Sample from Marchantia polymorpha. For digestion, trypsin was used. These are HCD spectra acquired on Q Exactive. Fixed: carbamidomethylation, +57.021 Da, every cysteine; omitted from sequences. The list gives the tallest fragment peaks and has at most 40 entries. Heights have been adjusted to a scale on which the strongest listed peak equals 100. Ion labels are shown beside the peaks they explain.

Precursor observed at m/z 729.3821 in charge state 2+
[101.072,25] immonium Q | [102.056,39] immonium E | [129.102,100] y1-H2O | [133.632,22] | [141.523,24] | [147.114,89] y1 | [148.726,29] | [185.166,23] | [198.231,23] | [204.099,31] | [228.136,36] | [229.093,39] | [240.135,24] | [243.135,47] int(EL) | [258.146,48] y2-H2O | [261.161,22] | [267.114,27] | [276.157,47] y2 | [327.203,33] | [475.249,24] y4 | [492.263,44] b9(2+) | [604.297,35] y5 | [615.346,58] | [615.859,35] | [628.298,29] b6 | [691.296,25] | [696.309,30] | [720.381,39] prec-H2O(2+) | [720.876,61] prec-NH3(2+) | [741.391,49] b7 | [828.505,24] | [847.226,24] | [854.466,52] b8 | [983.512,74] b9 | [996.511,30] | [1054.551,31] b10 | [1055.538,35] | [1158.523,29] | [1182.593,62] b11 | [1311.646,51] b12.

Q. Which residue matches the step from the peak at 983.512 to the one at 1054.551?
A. Peak-to-peak difference 71.039; matches alanine (A), residue mass 71.037.

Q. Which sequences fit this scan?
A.
1. AAERAELIEAQEK: 99%